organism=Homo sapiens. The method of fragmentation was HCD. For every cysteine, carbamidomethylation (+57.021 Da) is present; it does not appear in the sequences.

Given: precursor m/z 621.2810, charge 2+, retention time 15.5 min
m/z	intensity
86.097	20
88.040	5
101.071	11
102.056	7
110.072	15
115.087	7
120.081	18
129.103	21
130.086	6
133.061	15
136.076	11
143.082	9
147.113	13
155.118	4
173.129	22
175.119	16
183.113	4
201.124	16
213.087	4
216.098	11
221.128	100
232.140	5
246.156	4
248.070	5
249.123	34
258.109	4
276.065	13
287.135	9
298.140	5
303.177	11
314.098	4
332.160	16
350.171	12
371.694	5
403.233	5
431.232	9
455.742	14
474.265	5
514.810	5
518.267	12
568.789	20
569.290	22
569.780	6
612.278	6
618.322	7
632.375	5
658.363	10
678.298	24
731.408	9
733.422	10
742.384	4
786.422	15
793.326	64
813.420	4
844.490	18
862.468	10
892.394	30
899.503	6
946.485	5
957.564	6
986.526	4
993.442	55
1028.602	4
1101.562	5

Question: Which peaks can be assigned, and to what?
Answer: y(1) at 175.119, y(2) at 232.140, y(3) at 303.177, y(4) at 431.232, y(5) at 518.267, y(6) at 678.298, y(7) at 793.326, y(8) at 892.394, y(9) at 993.442, b(2) at 249.123, b(3) at 350.171, b(3)-H2O at 332.160, a(2) at 221.128, precursor-H2O 2+ at 612.278, TV-CO internal at 173.129, TV-H2O internal at 183.113, TV internal at 201.124, SQ internal at 216.098, CS internal at 248.070, DC internal at 276.065, SQA internal at 287.135, imm(D) at 88.040, imm(Q) at 101.071, imm(F) at 120.081

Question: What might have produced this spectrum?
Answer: TFTVDCSQAGR 0.99

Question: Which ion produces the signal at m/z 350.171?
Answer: The m/z 350.171 peak is b(3), meaning the first 3 residues (TFT), charge 1+.

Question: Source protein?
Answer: Filamin-C (FLNC, Q14315), residues 1464 to 1474.

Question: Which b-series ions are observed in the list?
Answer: b2 and b3.